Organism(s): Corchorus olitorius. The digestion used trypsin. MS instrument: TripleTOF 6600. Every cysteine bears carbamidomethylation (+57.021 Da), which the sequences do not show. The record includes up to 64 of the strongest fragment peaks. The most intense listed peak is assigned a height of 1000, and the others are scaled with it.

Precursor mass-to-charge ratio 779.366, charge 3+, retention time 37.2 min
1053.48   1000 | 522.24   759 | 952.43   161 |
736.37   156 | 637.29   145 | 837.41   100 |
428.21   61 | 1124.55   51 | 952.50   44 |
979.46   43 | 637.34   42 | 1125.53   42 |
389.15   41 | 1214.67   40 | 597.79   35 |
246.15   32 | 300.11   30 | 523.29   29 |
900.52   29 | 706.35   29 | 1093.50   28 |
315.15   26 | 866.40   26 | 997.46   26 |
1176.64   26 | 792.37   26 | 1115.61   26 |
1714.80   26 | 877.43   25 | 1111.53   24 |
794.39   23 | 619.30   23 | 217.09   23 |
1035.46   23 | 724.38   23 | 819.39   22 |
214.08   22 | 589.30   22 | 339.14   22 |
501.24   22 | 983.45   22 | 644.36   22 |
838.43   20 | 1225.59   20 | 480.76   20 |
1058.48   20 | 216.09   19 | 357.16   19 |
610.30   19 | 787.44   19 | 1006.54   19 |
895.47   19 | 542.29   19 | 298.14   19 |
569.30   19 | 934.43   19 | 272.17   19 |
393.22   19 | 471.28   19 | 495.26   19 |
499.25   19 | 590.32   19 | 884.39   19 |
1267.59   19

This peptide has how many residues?
Residues: 21.

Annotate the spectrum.
| m/z | ion |
|---|---|
| 246.15 | y_2 |
| 393.22 | y_3 |
| 637.29 | y_5 |
| 736.37 | y_6 |
| 837.41 | y_7 |
| 952.43 | y_8 |
| 1053.48 | y_9 |
| 1124.55 | y_10 |
| 1225.59 | y_11 |
| 724.38 | b_7 |
| 884.39 | b_8 |
| 997.46 | b_9 |
| 499.25 | b_9++ |
| 1111.53 | b_10 |
| 619.30 | y_5-H2O |
| 819.39 | y_7-H2O |
| 934.43 | y_8-H2O |
| 1035.46 | y_9-H2O |
| 300.11 | b_3-H2O |
| 569.30 | b_6-H2O |
| 706.35 | b_7-H2O |
| 866.40 | b_8-H2O |
| 979.46 | b_9-H2O |
| 1093.50 | b_10-H2O |
| 597.79 | b_11-H2O++ |
| 792.37 | b_15-NH3++ |

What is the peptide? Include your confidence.
ESTGVIHCLNTATDTVDEFAR
Est. probability: 0.99
Runners-up: none